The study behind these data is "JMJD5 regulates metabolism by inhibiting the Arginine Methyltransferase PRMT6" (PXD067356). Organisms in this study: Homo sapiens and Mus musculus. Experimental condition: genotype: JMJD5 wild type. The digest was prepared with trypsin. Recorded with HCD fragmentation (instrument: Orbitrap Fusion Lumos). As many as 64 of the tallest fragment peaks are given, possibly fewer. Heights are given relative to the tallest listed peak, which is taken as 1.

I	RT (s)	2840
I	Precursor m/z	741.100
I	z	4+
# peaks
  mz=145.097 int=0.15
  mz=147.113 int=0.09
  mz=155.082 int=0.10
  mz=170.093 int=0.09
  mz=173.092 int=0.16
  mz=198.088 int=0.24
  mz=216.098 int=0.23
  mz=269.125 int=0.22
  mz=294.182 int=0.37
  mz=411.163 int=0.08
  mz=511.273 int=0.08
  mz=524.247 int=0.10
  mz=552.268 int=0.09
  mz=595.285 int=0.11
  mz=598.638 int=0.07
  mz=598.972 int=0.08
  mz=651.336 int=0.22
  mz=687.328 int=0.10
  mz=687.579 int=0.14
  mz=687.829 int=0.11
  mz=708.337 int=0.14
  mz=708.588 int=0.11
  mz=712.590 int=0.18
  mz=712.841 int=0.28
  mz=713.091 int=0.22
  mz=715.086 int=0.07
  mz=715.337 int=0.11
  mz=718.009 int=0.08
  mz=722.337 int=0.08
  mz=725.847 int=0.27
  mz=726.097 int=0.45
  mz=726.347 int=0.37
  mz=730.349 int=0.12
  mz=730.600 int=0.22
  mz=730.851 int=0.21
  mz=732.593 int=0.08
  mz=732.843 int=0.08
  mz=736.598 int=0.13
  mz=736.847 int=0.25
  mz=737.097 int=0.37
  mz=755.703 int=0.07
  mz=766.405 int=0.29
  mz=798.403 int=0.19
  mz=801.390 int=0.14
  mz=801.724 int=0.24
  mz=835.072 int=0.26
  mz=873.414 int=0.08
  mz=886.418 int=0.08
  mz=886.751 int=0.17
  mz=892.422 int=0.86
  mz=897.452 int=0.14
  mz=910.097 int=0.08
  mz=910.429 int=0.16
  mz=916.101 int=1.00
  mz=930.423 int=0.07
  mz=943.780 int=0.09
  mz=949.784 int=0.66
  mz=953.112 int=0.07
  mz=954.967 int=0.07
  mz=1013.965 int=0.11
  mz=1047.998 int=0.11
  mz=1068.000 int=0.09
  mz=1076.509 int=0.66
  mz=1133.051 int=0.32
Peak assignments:
m/z 916.101: y24+++
m/z 892.422: y23+++
m/z 949.784: y25+++
m/z 1076.509: y18++
m/z 737.097: prec-NH3++++ 13C
m/z 294.182: y2
m/z 1133.051: y19++
m/z 766.405: y12++
m/z 712.841: y25++++ 13C
m/z 835.072: y21+++
m/z 736.847: prec-NH3++++
m/z 801.724: y20+++ 13C
m/z 198.088: b2-H2O
m/z 216.098: b2
m/z 713.091: y25++++ 13C2
m/z 269.125: b3-H2O
m/z 651.336: y5
m/z 798.403: y6
m/z 712.590: y25++++
m/z 173.092: TA internal
m/z 145.097: TA-CO internal
m/z 801.390: y20+++
m/z 897.452: y14++
m/z 687.579: y24++++ 13C
m/z 736.598: prec-H2O++++
m/z 1013.965: b19++
m/z 1047.998: y17++
m/z 687.829: y24++++ 13C2
m/z 155.082: TA-H2O internal
m/z 687.328: y24++++
m/z 552.268: y4
m/z 147.113: y1
m/z 1068.000: y18-NH3++
m/z 718.009: y18+++
m/z 598.972: y14+++ 13C
m/z 873.414: y22+++
m/z 411.163: GDTH internal
m/z 511.273: y12+++
m/z 954.967: y15++
m/z 755.703: y19+++
m/z 598.638: y14+++
Leading candidate: (+43.01)-ATAGDTHLGGEDFDNRLVNHFVEEFK
How sure: 0.75